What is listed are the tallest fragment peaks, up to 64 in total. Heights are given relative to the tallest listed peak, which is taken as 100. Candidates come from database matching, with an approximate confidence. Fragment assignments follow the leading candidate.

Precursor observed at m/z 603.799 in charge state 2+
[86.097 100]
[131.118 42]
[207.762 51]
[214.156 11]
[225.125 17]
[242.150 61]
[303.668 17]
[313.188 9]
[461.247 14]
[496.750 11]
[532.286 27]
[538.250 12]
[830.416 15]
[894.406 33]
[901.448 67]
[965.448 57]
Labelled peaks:
  86.10 Imm-L/I
  214.16 a2
  225.13 b2-NH3
  242.15 b2
  313.19 b3
  461.25 y4
  532.29 y5
  538.25 y10-H2O(2+)
  830.42 y8-CH4SO
  894.41 y8
  901.45 y9-CH4SO
  965.45 y9
Assignment: IQASM(ox)QASAQR 0.90
Elemental formula: C47H83N17O18S | Intensity explained: 78% | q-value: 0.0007 | Observed mass: 1205.583 Da

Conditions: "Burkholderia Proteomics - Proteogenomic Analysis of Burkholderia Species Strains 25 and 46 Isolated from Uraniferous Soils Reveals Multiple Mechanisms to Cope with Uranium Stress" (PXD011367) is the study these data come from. Source species: Burkholderia sp. H5.7(2011). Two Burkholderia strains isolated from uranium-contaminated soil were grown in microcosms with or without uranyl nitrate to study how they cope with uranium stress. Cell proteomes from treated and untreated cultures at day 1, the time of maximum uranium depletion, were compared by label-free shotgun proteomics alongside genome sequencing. Sample conditions: strain: SRS-46; genome: SAMN08567954; material: cells; treatment: untreated (no uranium); dose: 0 µM uranium; time: 1 day; medium: 4 M medium with 0.04% yeast extract. For digestion, trypsin was used. Run on Q Exactive.